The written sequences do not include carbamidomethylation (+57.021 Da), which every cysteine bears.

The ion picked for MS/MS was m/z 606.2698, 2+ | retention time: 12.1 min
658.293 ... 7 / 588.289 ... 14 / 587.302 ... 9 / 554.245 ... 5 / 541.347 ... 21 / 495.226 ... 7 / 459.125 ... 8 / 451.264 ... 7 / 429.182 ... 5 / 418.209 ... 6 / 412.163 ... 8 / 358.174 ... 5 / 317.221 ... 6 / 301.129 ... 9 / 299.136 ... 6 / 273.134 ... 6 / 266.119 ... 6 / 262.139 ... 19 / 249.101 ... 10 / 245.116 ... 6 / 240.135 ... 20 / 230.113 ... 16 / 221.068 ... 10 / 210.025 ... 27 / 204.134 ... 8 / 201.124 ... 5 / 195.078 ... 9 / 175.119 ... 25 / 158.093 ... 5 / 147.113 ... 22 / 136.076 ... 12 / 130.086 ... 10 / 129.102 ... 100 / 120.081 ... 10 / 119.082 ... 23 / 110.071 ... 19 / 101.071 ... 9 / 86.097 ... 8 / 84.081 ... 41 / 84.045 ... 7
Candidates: {"TQQHYYEKD": "moderate, 70%", "something unlisted": "very weak, 30%"}
Neutral mass: 1210.525 Da
Identified fragments:
658.293 ... 7 <b5+> / 588.289 ... 14 <n/a> / 587.302 ... 9 <n/a> / 554.245 ... 5 <y4+> / 541.347 ... 21 <n/a> / 495.226 ... 7 <b4+> / 459.125 ... 8 <n/a> / 451.264 ... 7 <n/a> / 429.182 ... 5 <n/a> / 418.209 ... 6 <n/a> / 412.163 ... 8 <n/a> / 358.174 ... 5 <b3+> / 317.221 ... 6 <n/a> / 301.129 ... 9 <n/a> / 299.136 ... 6 <n/a> / 273.134 ... 6 <n/a> / 266.119 ... 6 <n/a> / 262.139 ... 19 <y2+> / 249.101 ... 10 <n/a> / 245.116 ... 6 <y2-NH3+> / 240.135 ... 20 <n/a> / 230.113 ... 16 <b2+> / 221.068 ... 10 <n/a> / 210.025 ... 27 <n/a> / 204.134 ... 8 <n/a> / 201.124 ... 5 <n/a> / 195.078 ... 9 <n/a> / 175.119 ... 25 <n/a> / 158.093 ... 5 <n/a> / 147.113 ... 22 <n/a> / 136.076 ... 12 <imm(Y)> / 130.086 ... 10 <n/a> / 129.102 ... 100 <n/a> / 120.081 ... 10 <n/a> / 119.082 ... 23 <n/a> / 110.071 ... 19 <imm(H)> / 101.071 ... 9 <imm(Q)> / 86.097 ... 8 <n/a> / 84.081 ... 41 <imm(K-NH3)> / 84.045 ... 7 <imm(E-H2O)>

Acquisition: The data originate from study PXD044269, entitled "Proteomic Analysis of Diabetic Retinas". This sample is of Mus musculus origin. The study asks how diabetes changes the retinal proteome and O-glycoproteome in mice. Retinas from streptozotocin-induced diabetic and vehicle-treated control mice were taken 12 weeks after injection and analysed by global GeLC-MS/MS proteomics, with a separate O-glycan enriched workflow. The sample: strain: C57BL/6J; material: retina; extract: global proteome (no glycan enrichment). Digestion: trypsin. Spectra from LTQ Orbitrap Velos, fragmentation method HCD.